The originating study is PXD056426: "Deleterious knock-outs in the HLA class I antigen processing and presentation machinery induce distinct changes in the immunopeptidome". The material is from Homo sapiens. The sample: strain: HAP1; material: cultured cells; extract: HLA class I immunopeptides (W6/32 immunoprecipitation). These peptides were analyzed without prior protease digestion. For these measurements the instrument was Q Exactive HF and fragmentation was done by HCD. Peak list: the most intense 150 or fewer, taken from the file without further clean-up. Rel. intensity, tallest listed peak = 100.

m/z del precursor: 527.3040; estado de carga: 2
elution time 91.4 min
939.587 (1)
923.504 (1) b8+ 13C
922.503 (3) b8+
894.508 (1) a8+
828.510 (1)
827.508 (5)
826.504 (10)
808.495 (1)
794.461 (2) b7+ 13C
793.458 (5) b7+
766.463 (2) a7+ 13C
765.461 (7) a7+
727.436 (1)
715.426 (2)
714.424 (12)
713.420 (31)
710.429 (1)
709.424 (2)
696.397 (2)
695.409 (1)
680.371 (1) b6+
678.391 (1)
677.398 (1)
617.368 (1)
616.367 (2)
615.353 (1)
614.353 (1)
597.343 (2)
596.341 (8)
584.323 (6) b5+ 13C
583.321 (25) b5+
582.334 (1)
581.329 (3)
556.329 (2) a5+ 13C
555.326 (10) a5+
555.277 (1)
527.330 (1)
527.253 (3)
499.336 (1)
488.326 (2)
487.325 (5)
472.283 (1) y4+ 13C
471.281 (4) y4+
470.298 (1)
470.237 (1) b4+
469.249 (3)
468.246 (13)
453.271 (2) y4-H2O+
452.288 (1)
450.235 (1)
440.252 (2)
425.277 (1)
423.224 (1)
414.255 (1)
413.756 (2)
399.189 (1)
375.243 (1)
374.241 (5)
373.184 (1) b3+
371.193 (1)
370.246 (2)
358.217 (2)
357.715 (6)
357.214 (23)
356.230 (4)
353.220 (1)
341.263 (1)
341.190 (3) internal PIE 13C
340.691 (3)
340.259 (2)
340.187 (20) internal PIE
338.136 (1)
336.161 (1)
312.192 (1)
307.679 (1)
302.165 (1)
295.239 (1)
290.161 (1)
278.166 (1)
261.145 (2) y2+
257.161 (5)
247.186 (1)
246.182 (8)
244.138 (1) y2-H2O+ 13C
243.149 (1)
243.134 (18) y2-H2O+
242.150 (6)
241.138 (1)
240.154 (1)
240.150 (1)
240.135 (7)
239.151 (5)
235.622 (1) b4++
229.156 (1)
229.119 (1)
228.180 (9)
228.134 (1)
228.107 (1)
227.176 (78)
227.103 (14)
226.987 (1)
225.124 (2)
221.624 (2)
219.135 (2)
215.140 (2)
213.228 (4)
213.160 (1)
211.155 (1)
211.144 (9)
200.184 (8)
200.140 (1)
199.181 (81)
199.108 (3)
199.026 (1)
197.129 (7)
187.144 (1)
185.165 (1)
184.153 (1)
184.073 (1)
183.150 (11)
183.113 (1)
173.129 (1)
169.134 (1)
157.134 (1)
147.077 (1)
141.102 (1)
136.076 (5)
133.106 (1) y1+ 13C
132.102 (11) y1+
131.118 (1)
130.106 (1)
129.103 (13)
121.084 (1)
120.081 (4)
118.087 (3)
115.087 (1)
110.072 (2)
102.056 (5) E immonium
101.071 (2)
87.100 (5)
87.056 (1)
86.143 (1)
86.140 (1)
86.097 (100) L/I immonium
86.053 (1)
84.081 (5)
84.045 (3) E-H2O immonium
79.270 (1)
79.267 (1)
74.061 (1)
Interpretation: RESPIPIEI - 0.75 or RPDLTIPEI - 0.15
Measured neutral mass: 1052.593 Da